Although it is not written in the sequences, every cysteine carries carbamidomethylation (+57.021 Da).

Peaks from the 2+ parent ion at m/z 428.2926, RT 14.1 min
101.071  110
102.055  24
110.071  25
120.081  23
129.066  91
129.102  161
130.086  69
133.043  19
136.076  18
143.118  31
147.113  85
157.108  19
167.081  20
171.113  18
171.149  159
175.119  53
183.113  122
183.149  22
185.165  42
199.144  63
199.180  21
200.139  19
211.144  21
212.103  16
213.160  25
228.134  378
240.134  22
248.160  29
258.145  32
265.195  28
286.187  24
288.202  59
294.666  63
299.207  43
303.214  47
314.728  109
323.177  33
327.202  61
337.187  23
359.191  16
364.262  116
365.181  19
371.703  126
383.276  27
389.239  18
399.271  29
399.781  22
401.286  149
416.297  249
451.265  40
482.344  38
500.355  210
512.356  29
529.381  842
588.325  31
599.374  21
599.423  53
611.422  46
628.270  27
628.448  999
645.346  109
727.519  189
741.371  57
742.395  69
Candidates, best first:
#1 GAVVILRK | 99%
Explained intensity: 72% | Source protein: Integrin alpha-7 (ITGA7, Q13683) | Protein positions: 336-343 | Taxon: Homo sapiens | Measured neutral mass: 854.571 Da | Order taken from the database: none
Explained peaks: y5 at 628.448; y4 at 529.381; b3 at 228.134; y3 at 416.297; y6 at 727.519; y1-H2O at 129.102; int. VV-CO at 171.149; y6(2+) at 364.262; a2 at 101.071; y5(2+) at 314.728; b2 at 129.066; y1 at 147.113; y1-NH3 at 130.086; int. VV at 199.144; b4 at 327.202; y2 at 303.214; y5-NH3 at 611.422; a4 at 299.207; int. VI-CO at 185.165; int. VILR at 482.344; int. AV-CO at 143.118; y3-NH3 at 399.271; y4-NH3 at 512.356; y4(2+) at 265.195; int. ILR at 383.276; int. VI at 213.160; y2-NH3 at 286.187; y7(2+) at 399.781; a3 at 200.139; int. AV at 171.113

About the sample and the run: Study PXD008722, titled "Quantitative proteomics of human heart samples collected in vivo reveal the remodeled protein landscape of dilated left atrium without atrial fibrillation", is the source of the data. The sample derives from Homo sapiens. The sample: material: right atrium biopsy; clinical group: mitral valve regurgitation; fraction: 8. Peptides were generated by digestion with trypsin. Instrument: Q Exactive, HCD.